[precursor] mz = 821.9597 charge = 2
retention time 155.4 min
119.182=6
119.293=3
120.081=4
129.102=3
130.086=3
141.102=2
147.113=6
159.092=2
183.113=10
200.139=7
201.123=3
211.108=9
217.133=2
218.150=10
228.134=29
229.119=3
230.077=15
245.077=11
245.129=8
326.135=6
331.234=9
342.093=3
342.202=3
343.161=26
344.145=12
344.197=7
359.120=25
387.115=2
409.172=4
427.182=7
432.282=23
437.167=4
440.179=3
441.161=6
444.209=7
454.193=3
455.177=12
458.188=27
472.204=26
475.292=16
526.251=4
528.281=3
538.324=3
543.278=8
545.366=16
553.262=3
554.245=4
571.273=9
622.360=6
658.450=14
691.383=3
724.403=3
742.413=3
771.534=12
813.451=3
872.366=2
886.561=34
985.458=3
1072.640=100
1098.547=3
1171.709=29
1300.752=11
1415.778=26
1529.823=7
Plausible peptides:
* INDEVWDLLLTLAK (confidence 99%)
Modifications: none; Monoisotopic mass: 1641.8978 Da; Mass error: +4.3 ppm; Source protein: Glucose-6-phosphate isomerase (Pgi, P52029); Observed mass: 1641.905 Da; Residues whose order the peaks leave open: none
Identified fragments: 147.113 is y1, 218.150 is y2, 331.234 is y3, 432.282 is y4, 545.366 is y5, 658.450 is y6, 771.534 is y7, 886.561 is y8, 1072.640 is y9, 1171.709 is y10, 1300.752 is y11, 1415.778 is y12, 1529.823 is y13, 228.134 is b2, 343.161 is b3, 472.204 is b4, 571.273 is b5, 985.458 is b8, 1098.547 is b9, 129.102 is y1-18, 130.086 is y1-17, 201.123 is y2-17, 211.108 is b2-17, 326.135 is b3-17, 454.193 is b4-18, 455.177 is b4-17, 553.262 is b5-18, 554.245 is b5-17, 200.139 is a2, 444.209 is a4, 543.278 is a5, 813.451 is prec-17^2+, 229.119 is internal EV, 230.077 is internal ND, 245.077 is internal DE, 342.202 is internal DLL, 344.145 is internal DEV, 359.120 is internal NDE, 458.188 is internal NDEV, 528.281 is internal WDLL, 159.092 is imm W

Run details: The sample analysed here came from Drosophila melanogaster. The sample: strain: S2R+; material: cells; silac mix: Hakai knockdown (heavy) vs lacZ control knockdown (light), forward. The proteins underwent trypsin digestion. Instrument: Q Exactive Plus (fragmentation by HCD).